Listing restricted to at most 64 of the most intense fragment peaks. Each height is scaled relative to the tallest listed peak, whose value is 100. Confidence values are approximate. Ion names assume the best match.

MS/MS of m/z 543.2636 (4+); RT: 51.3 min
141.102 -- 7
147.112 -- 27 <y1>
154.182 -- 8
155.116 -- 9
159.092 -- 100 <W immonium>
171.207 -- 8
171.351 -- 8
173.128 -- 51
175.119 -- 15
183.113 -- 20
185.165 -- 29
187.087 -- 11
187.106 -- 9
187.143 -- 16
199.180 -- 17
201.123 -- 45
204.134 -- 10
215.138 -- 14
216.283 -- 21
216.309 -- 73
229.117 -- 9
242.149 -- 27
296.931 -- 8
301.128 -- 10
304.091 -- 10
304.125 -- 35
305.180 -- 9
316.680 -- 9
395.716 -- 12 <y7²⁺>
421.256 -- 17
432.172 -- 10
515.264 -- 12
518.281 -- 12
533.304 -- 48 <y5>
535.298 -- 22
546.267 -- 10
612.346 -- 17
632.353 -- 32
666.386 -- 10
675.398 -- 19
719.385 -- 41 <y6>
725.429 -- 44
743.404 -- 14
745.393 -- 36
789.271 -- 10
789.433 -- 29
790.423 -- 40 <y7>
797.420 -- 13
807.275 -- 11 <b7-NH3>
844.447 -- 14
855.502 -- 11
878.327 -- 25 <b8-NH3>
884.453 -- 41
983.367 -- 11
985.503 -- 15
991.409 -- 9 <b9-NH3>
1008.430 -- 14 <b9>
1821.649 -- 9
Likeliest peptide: QEQAHDDAIWSVAWGSNKK (0.90)
Modified residues: none | Elemental formula: C95H140N28O31 | Theoretical neutral mass: 2169.0239 Da | Explained intensity: 27% | Bond coverage: 5 of 18 | Precursor neutral mass: 2169.025 Da | Order not shown by the fragments: Q1-I9, W10-V12, G15-K18

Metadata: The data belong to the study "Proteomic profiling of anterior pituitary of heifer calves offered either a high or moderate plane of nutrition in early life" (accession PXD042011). Species sampled: Bos taurus. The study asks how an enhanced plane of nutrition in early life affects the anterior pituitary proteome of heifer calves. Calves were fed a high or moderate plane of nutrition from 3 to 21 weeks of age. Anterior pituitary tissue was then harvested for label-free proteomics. Sample conditions: material: anterior pituitary; time: 21 weeks of age. The peptides come from proteins digested with trypsin. Spectra from Q Exactive HF, fragmentation method HCD.